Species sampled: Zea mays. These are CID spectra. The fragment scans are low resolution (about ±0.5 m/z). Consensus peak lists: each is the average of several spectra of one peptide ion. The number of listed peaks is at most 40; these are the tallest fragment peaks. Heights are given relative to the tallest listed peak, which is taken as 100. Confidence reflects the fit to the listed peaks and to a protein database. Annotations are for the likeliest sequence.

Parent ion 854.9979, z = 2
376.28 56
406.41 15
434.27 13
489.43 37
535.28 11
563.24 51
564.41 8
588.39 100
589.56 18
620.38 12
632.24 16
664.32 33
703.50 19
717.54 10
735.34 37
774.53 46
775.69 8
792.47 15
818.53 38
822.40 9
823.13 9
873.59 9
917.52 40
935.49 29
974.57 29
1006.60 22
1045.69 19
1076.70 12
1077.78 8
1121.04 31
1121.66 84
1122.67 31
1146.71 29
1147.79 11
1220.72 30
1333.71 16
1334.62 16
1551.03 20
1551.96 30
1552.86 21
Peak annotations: y1 (376.28) | a2 (406.41) | b2 (434.27) | y2 (489.43) | a3 (535.28) | b3 (563.24) | b3 isotope (564.41) | y3 (588.39) | y3 isotope (589.56) | b4 (664.32) | y4 (703.50) | b5-H2O (717.54) | b5 (735.34) | y5 (774.53) | y5 isotope (775.69) | b6-H2O (818.53) | y6 (873.59) | b7-H2O (917.52) | b7 (935.49) | y7 (974.57) | b8 (1006.60) | y8 (1045.69) | b9 (1121.66) | b9 isotope (1122.67) | y9 (1146.71) | y9 isotope (1147.79) | b10 (1220.72) | b11 (1333.71) | b11 isotope (1334.62)
Ranking:
#1 [TMT6plex]-GFETATVADVLK[TMT6plex] [99%]
PTMs: a TMT 6/10/11-plex tag on the N-terminus and a TMT 6/10/11-plex tag on K12
Formula: C72[13C]8H131N15[15N]2O23
Intensity explained: 83%
Order taken from the database: G1-F2